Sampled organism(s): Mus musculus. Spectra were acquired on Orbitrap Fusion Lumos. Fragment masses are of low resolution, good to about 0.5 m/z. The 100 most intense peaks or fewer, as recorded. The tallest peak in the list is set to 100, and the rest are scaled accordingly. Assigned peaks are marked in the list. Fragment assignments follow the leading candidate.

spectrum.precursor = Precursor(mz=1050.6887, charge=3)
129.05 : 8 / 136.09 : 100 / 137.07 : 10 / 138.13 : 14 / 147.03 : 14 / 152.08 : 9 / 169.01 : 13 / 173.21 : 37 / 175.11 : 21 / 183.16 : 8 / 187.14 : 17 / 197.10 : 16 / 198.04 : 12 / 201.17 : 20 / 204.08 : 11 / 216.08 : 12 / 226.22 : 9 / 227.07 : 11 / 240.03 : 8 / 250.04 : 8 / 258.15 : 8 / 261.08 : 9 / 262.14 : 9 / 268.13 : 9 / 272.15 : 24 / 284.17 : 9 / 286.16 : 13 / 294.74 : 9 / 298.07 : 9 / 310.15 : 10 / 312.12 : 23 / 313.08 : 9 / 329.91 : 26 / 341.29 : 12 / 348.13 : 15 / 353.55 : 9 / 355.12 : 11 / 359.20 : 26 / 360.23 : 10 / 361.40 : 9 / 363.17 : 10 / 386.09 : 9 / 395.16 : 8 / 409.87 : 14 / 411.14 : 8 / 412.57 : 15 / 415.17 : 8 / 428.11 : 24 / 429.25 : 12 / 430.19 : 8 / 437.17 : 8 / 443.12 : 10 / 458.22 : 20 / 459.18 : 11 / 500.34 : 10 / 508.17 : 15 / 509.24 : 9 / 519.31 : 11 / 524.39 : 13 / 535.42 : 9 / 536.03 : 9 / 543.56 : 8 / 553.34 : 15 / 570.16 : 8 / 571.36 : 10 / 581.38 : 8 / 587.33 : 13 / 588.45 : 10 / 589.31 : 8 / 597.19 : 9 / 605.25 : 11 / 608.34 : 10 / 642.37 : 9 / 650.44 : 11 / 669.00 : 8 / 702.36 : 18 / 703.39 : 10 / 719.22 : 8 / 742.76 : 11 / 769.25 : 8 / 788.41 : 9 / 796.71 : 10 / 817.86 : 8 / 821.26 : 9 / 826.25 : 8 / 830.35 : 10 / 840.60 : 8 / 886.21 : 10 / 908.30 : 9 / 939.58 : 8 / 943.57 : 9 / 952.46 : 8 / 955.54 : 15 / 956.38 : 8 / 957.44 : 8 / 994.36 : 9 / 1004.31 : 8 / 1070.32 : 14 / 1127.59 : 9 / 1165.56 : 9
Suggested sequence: unassigned
Measured neutral mass: 3149.044 Da